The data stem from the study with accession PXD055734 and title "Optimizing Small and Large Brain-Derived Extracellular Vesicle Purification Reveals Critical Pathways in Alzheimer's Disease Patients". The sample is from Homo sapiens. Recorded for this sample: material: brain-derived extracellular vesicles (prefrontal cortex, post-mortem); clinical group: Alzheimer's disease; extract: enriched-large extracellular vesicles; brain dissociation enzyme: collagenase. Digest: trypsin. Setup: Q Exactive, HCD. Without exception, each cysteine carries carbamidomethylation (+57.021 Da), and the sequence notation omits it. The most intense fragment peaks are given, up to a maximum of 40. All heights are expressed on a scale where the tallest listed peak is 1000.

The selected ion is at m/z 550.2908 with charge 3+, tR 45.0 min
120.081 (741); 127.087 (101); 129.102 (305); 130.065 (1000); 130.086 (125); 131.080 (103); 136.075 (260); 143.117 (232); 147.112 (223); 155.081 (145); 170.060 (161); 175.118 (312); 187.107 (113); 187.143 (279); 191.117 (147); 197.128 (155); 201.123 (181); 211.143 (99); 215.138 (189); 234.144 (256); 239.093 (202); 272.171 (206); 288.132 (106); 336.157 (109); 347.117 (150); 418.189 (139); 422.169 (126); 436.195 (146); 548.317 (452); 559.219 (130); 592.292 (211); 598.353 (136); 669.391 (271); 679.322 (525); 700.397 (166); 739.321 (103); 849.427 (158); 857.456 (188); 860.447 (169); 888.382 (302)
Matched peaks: 147.11 y1; 234.14 y2; 592.29 y6; 679.32 y7; 849.43 y9; 598.35 b6; 669.39 b7; 857.46 b9; 129.10 y1-H2O; 130.09 y1-NH3; 347.12 internal SGSD
Interpretation: KADIGIAMGISGSDVSK - 99%
Modifications: none
Elemental formula: C69H121N19O25S
Monoisotopic mass: 1647.8502 Da
Intensity explained: 28%
Bond coverage: 8 of 16
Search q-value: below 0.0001
Order not fixed by the main ion series: K1-I6, G12-V15